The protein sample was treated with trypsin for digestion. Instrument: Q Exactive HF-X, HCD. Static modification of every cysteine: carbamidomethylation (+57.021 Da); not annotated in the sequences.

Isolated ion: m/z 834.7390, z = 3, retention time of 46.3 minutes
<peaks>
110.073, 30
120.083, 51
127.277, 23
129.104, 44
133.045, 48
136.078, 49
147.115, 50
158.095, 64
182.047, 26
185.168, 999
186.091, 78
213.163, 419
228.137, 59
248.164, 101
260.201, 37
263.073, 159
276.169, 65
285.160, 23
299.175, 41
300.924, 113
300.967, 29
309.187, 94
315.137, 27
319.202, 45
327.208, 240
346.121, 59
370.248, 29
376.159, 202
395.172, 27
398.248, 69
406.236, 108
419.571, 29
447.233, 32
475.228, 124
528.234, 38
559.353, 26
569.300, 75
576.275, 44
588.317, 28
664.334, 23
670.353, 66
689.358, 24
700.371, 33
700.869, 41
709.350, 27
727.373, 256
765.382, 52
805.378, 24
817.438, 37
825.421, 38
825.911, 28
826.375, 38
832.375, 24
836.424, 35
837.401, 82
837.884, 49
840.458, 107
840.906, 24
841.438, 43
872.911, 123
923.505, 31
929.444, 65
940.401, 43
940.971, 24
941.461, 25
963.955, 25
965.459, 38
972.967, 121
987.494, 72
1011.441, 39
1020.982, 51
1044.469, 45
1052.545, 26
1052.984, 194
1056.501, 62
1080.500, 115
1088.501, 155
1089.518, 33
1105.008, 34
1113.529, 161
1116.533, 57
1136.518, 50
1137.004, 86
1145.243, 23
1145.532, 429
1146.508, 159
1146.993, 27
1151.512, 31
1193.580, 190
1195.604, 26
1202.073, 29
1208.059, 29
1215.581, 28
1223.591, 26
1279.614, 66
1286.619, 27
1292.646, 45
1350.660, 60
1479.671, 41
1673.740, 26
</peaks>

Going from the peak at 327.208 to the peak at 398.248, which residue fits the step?
They sit 71.040 apart, and that matches alanine (A) (residue mass 71.037).

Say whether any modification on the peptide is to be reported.
Yes. Mods: oxidation on M15.

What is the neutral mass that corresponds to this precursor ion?
The value is 2501.195 Da, the product of (m/z − 1.00728) and 3.

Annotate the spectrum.
147.115 is y1 +K; 248.164 is y2 +T; 319.202 is y3 +A; 406.236 is y4 +S; 569.300 is y5 +Y; 670.353 is y6 +T; 727.373 is y7 +G; 840.458 is y8 +L; 987.494 is y9 +M[Oxidation]; 1116.533 is y10 +E; 1279.614 is y11 +Y; 872.911 is y16^2; 929.444 is y17^2 +I; 972.967 is y18^2 +S; 1052.984 is y19^2 +C; 1088.501 is y20^2 +A; 1145.532 is y21^2 +N; 1202.073 is y22^2 +I; 213.163 is b2 +VI; 327.208 is b3 +N; 398.248 is b4 +A; 1223.591 is b12; 129.104 is y1-H2O; 1052.545 is y10-CH4SO; 840.906 is y16-CH4SO^2; 940.971 is y18-CH4SO^2; 963.955 is y18-H2O^2; 1020.982 is y19-CH4SO^2; 1044.469 is y19-NH3^2; 1056.501 is y20-CH4SO^2; 1113.529 is y21-CH4SO^2; 1136.518 is y21-H2O^2; 1137.004 is y21-NH3^2; 185.168 is a2; 370.248 is a4; 1195.604 is a12; 158.095 is int(NA-CO); 186.091 is int(NA); 228.137 is int(IN); 299.175 is int(INA); 346.121 is int(NAC); 395.172 is int(AGHE); 110.073 is immonium H; 133.045 is immonium C(cam); 136.078 is immonium Y

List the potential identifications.
VINACSIAGHEAYEM[Oxidation]LGTYSATK (0.99)